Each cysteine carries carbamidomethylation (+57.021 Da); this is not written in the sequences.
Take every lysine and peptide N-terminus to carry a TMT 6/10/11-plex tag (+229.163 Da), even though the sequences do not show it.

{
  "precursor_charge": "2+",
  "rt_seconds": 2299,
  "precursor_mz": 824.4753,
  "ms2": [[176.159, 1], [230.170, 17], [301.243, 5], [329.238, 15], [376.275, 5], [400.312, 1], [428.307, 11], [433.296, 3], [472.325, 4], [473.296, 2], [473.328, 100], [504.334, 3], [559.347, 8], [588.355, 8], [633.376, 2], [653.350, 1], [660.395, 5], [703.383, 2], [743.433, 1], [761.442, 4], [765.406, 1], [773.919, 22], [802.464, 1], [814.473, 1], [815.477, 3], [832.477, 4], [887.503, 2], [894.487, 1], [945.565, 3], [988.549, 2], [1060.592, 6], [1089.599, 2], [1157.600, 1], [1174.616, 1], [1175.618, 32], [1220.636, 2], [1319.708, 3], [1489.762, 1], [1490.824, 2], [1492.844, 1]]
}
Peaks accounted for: y1 376.28 | y2 473.33 | y3 588.36 | y4 703.38 | y6 887.50 | y7 988.55 | y8 1089.60 | y9 1220.64 | y10 1319.71 | b1 329.24 | b2 428.31 | b3 559.35 | b4 660.40 | b5 761.44 | b6 832.48 | b7 945.57 | b8 1060.59 | b9 1175.62 | b5-H2O 743.43 | b6-H2O 814.47 | b9-H2O 1157.60 | a1 301.24 | a2 400.31 | intact tag 230.17
Suggested sequence: VVMTTALDDPK - 0.99
PTMs: only the fixed ones; Calculated mass: 1646.9319 Da; Matched intensity: 83%; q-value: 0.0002; Source protein: Response regulator (DQK91_01115, A0A6P1ZPW9); Residues: 87-97

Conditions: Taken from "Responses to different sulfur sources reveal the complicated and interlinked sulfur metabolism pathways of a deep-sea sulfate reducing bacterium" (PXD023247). The sample analysed here came from Oceanidesulfovibrio marinus. Recorded for this sample: run type: fraction series; strain: CS1; material: cells. The proteins had been digested by trypsin. How were the spectra acquired? On Q Exactive Plus, using HCD.